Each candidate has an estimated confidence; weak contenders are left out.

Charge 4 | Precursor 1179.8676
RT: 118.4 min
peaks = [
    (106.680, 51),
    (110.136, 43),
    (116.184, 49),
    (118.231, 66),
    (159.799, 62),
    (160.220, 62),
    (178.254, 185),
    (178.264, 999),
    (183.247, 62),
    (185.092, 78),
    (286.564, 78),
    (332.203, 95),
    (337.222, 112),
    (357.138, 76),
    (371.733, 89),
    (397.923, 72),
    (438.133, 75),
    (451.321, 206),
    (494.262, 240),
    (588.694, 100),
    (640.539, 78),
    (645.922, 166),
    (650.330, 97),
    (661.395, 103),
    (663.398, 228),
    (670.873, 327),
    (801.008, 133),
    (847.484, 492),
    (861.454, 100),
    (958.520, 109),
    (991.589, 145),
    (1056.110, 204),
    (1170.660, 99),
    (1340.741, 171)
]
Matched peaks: 185.092 (internal PS), 332.203 (y3++), 451.321 (y1+), 494.262 (internal PPGIE), 645.922 (b6++), 661.395 (internal NK[TMTpro]N), 663.398 (y3+), 670.873 (y10++), 801.008 (b9++), 847.484 (y5+), 958.520 (y6-H2O+), 991.589 (b12++), 1056.110 (b13++), 1340.741 (y10+)
Hits:
#1 [TMTpro]-LVLNK[TMTpro]NPVNYFAEVEQM[Oxidation]AFDPSNMPPGIEPSPDK[TMTpro], probability 30%
#2 [TMTpro]-LVLNK[TMTpro]NPVNYFAEVEQMAFDPSNM[Oxidation]PPGIEPSPDK[TMTpro], probability 25%

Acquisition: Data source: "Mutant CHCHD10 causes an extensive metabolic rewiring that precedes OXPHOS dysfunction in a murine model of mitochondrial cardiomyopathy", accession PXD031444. Sampled organism(s): Mus musculus. Sample details: material: heart. Digestion was done with trypsin. Spectra from Orbitrap Fusion Lumos, fragmentation method HCD.